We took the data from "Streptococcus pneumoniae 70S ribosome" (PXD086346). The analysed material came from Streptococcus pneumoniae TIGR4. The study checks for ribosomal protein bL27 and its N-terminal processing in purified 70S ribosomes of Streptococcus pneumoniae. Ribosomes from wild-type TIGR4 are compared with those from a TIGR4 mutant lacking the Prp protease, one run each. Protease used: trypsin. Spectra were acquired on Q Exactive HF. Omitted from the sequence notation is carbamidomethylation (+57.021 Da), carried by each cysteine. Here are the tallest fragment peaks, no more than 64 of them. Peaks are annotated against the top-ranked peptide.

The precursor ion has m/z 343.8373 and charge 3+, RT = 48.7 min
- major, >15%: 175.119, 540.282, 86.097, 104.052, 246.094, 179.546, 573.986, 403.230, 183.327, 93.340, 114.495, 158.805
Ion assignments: 175.119: y1 +R, 403.230: y3 +ID, 540.282: y4 +H, 86.097: Imm-L/I, 104.052: Imm-M
Assignment: MMNIHIDR
Match confidence: probable, 90%
PTMs: none | Monoisotopic mass: 1028.4896 Da | Precursor mass error: +0.5 ppm | Matched intensity: 53% | Backbone bonds with an ion: 3 of 7 | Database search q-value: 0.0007 | Protein match: Transcriptional regulator (SP_1942, A0A0H2US14) | Residues: 136-143 | Species: Streptococcus pneumoniae | Residues the ladder does not order: M1-I4, I6-D7